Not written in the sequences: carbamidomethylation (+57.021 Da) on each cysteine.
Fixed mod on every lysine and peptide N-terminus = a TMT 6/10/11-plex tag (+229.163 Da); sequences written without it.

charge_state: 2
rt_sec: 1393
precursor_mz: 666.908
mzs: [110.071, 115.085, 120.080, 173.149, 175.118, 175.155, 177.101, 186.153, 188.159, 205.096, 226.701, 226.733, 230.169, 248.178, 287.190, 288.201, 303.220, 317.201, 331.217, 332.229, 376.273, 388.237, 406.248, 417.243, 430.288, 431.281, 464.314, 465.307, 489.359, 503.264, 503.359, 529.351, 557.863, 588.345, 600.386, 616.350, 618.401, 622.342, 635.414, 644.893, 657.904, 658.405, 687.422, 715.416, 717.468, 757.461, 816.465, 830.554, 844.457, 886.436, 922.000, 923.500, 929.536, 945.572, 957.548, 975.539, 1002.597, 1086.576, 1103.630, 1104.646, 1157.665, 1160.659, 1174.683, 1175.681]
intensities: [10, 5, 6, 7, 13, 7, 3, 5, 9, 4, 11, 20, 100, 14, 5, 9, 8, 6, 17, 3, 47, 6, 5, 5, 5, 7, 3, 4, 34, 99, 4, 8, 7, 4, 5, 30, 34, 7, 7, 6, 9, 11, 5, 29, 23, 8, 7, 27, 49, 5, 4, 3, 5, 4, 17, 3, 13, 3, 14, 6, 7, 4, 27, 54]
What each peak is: 230.17 is intact tag, 303.22 is a1+, 331.22 is b1+, 376.27 is y1+, 388.24 is b2+, 489.36 is y2+, 503.26 is b3+, 588.35 is a4+, 600.39 is y3-H2O+, 616.35 is b4+, 618.40 is y3+, 657.90 is p-H2O++, 658.41 is p-H2O++ isotope, 687.42 is a5+, 715.42 is b5+, 717.47 is y4+, 816.47 is a6+, 830.55 is y5+, 844.46 is b6+, 929.54 is a7+, 945.57 is y6+, 957.55 is b7+, 1002.60 is y7+
Hits:
1. TGDIVEIK, very strong, 99%
Formula: C54[13C]8H107N11[15N]2O18
Monoisotopic mass: 1331.8066 Da
Matched intensity: 63%
Bonds covered: 7 of 7
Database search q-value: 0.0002

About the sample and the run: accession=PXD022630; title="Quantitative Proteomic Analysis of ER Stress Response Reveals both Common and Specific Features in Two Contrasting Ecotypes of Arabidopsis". Biological source: Arabidopsis thaliana. Sample conditions: material: whole seedlings. Proteins were proteolysed with trypsin. Tandem mass spectra were obtained on Q Exactive by means of HCD fragmentation.